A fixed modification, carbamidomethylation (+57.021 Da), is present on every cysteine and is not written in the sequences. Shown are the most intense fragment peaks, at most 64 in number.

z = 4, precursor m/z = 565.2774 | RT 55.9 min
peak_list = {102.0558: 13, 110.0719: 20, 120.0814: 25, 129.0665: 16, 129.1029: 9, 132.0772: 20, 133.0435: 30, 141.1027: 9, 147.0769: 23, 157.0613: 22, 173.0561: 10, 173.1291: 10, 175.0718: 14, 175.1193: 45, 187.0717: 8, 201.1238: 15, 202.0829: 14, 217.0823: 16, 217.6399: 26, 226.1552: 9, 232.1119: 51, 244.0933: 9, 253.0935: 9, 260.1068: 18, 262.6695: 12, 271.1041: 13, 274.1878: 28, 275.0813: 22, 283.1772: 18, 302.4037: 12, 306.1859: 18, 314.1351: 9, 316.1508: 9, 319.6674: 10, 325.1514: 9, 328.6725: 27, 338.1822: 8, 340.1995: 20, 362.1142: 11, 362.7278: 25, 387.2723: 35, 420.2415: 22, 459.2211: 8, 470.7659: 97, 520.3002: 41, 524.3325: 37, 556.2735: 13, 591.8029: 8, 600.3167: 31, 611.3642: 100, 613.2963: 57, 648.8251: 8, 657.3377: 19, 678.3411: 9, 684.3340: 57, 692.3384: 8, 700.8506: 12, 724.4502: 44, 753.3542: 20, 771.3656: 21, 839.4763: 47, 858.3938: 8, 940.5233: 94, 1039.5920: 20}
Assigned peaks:
y1 175.1193
y2 274.1878
y3 387.2723
y4 524.3325
y4^2 262.6695
y5 611.3642
y5^2 306.1859
y6 724.4502
y6^2 362.7278
y7 839.4763
y7^2 420.2415
y8 940.5233
y8^2 470.7659
y9 1039.5920
y9^2 520.3002
y10^2 600.3167
y11^2 657.3377
y12^2 700.8506
b2 340.1995
b4 556.2735
b5 613.2963
b6 684.3340
b7 771.3656
b8 858.3938
y10-NH3^2 591.8029
y11-NH3^2 648.8251
y12-NH3^2 692.3384
b7-H2O 753.3542
int. GA 129.0665
int. SS-CO 147.0769
int. SS-H2O 157.0613
int. DG 173.0561
int. VT-CO 173.1291
int. SS 175.0718
int. VT 201.1238
int. SN 202.0829
int. TD 217.0823
int. CV-CO 232.1119
int. DGA 244.0933
int. CV 260.1068
int. NC 275.0813
int. PTD 314.1351
int. VTD 316.1508
int. ISH 338.1822
int. SNC 362.1142
immonium H 110.0719
immonium C(cam) 133.0435
Hits: {"K(+114.04)PTDGASSSNCVTDISHLVR": 0.90, "PK(+114.04)TDGASSSNCVTDISHLVR": 0.10}
Two adjacent residues could be the other way round.
Modifications: a diglycine remnant of ubiquitin on K1
Calculated mass: 2257.0757 Da
Error: +2.1 ppm
Bonds covered: 17 of 19
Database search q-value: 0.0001
Protein: Nuclear autoantigenic sperm protein (NASP, P49321)
Residues the ladder does not order: K1-P2, T3-D4

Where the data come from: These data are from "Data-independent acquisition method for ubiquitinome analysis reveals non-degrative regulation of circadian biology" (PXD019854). The biological source of the sample is Homo sapiens. Conditions of this sample: strain: U2OS; material: cells; treatment: MG132 (proteasome inhibitor); dose: 10 µM; time: 4 h; medium: DMEM with 10% fetal bovine serum; extract: diGly (K-ε-GG) antibody enrichment; fraction: pool P2. The proteins underwent trypsin digestion. The peptide ions were fragmented by HCD; the mass spectrometer was Q Exactive.